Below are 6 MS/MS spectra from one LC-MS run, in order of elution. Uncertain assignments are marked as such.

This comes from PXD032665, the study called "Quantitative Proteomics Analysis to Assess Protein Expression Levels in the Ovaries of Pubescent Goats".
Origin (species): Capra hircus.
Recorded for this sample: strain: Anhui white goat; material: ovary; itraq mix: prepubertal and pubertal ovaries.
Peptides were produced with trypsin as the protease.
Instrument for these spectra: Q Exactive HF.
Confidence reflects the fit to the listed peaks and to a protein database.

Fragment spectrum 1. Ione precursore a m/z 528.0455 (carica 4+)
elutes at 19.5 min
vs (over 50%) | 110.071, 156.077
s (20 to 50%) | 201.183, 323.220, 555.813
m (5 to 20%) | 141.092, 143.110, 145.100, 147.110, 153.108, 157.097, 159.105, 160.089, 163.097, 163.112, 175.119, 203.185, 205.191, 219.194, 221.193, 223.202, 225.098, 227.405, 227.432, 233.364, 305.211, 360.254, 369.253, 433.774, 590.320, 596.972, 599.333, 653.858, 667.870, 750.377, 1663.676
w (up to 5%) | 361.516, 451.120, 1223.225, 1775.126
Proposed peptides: no confident match
Neutral mass: 2108.153 Da

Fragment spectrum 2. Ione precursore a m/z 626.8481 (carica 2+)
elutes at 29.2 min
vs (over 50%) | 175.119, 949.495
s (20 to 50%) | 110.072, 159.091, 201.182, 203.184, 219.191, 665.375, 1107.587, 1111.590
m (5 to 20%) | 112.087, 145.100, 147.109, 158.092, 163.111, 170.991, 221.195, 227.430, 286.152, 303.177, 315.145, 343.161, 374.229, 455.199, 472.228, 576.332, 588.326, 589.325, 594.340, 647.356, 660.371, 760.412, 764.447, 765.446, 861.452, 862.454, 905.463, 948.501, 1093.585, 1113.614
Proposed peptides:
1) [iTRAQ8plex]-STTAVWQR	high, 98%
Calculated monoisotopic mass: 1251.6878 Da | Source protein: Nesprin-1 (SYNE1, A0A452EW00) | Neutral mass: 1251.682 Da
What each peak is: 112.087 (imm(R-NH3)), 158.092 (y1-NH3+), 159.091 (imm(W)), 175.119 (y1+), 286.152 (y2-NH3+), 303.177 (y2+), 472.228 (y3-NH3+), 576.332 (b3-H2O+), 588.326 (y4+), 594.340 (b3+), 665.375 (b4+), 760.412 (y6+), 764.447 (b5+), 861.452 (y7+)

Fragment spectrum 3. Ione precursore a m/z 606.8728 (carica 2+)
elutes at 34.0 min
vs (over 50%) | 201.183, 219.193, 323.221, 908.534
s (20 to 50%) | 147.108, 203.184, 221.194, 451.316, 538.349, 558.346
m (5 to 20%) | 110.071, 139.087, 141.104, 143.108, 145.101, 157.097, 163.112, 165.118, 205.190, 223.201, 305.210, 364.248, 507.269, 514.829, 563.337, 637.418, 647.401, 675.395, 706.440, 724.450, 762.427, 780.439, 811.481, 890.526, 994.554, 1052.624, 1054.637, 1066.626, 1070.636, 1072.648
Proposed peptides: unknown
Neutral mass: 1211.731 Da

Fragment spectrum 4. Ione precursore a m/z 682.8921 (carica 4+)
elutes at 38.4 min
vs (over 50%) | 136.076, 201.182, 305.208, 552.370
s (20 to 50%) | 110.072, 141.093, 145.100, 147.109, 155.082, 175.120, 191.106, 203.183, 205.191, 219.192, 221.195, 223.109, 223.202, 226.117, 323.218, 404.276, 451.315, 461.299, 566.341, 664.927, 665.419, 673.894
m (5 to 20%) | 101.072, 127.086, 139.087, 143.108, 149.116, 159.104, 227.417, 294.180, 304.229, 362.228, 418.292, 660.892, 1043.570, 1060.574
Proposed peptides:
1) [iTRAQ8plex]-VGPIK[iTRAQ8plex]PAGPITASSYDDK[iTRAQ8plex]	fairly high, 90%
Calculated monoisotopic mass: 2727.5575 Da | Source protein: Tudor domain-containing protein 3 (TDRD3, A0A452FC99) | Neutral mass: 2727.539 Da
What each peak is: 136.076 (imm(Y)), 226.117 (internal-PAG), 305.208 (tag ion), 404.276 (b1+), 451.315 (y1+), 461.299 (b2+), 552.370 (b5++), 566.341 (y2+), 664.927 (b8++)

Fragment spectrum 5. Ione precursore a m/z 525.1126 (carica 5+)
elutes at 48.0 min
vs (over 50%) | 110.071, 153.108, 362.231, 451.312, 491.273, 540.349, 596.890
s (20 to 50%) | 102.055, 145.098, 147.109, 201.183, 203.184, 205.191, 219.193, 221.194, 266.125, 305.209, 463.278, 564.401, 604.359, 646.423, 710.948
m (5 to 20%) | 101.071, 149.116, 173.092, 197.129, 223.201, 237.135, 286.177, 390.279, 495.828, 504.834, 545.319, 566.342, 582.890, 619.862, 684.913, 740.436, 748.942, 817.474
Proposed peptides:
1) [iTRAQ8plex]-GELTALVHQLQEK[iTRAQ8plex]DK[iTRAQ8plex]	fairly high, 95%
Calculated monoisotopic mass: 2620.5316 Da | Neutral mass: 2620.527 Da
What each peak is: 101.071 (imm(Q)), 102.055 (imm(E)), 110.071 (imm(H)), 305.209 (tag ion), 362.231 (b1+), 451.312 (y1+), 463.278 (a2+), 491.273 (b2+), 545.319 (y8+++), 566.342 (y2+), 604.359 (b3+), 619.862 (y5-NH3++), 684.913 (y6++), 740.436 (y7-NH3++), 748.942 (y7++), 817.474 (y8++)

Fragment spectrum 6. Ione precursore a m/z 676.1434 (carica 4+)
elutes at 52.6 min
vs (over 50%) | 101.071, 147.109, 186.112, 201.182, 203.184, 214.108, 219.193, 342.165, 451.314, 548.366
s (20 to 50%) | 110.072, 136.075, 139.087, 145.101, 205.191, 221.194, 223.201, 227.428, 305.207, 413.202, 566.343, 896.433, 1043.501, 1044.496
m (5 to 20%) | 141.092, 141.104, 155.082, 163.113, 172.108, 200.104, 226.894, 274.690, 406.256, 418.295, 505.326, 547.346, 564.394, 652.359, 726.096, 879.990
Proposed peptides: not identified
Neutral mass: 2700.544 Da